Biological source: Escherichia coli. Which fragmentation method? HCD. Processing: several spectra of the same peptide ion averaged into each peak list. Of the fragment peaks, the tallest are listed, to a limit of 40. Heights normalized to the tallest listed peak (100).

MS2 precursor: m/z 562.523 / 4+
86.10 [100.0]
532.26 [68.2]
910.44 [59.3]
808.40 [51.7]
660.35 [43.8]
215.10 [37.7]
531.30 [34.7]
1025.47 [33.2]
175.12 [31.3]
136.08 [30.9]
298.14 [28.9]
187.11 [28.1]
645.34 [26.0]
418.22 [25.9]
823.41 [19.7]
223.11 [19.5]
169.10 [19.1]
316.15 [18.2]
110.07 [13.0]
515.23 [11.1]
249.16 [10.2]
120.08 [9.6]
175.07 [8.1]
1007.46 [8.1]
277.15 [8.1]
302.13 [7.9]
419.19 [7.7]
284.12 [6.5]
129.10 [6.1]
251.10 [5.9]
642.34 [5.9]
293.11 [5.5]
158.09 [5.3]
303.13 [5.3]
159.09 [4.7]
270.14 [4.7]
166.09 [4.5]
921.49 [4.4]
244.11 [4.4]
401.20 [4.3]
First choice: VSDS[Phospho]KLEGVKVDSYELGWR
ID confidence: 0.75
Next best: VS[Phospho]DSKLEGVKVDSYELGWR, probability 0.25
The site of the modification is ambiguous.
Fragment assignments (best match): 175.12 is y1 | 418.22 is y3 | 531.30 is y4 | 660.35 is y5 | 823.41 is y6 | 910.44 is y7 | 1025.47 is y8 | 187.11 is b2 | 302.13 is b3 | 158.09 is y1-NH3 | 401.20 is y3-NH3 | 642.34 is y5-H2O | 1007.46 is y8-H2O | 169.10 is b2-H2O | 284.12 is b3-H2O | 215.10 is internal VD | 223.11 is internal SY-CO | 244.11 is internal GW | 251.10 is internal SY | 293.11 is internal YE | 86.10 is imm L/I | 136.08 is imm Y | 159.09 is imm W